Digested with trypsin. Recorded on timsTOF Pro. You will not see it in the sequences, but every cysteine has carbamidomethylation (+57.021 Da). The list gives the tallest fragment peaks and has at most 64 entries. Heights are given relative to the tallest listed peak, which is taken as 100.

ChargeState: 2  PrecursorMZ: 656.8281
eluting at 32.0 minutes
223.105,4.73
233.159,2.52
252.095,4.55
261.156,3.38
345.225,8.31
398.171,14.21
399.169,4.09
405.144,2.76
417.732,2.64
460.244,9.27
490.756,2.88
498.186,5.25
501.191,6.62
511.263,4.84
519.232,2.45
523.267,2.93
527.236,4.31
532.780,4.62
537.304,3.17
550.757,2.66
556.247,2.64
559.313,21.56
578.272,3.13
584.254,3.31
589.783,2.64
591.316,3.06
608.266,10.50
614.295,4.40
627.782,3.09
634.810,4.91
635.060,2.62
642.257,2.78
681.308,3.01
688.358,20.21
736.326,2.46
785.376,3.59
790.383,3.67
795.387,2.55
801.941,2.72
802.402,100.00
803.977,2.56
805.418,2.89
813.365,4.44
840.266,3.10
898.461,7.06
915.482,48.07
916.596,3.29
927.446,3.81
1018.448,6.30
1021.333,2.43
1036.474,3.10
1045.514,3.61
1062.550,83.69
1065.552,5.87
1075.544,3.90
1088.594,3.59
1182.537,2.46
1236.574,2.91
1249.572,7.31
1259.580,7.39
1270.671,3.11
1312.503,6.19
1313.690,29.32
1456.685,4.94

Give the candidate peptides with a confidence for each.
SYFLNEVDGLR (confidence 99%)

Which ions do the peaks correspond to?
a2 at 223.105; FL internal at 261.156; y3 at 345.225; b3 at 398.171; y4 at 460.244; b4 at 511.263; y9-NH3++ at 523.267; y5 at 559.313; b5-NH3 at 608.266; y6 at 688.358; b6-H2O at 736.326; y7-NH3 at 785.376; y7 at 802.402; y8-NH3 at 898.461; y8 at 915.482; y9-NH3 at 1045.514; y9 at 1062.550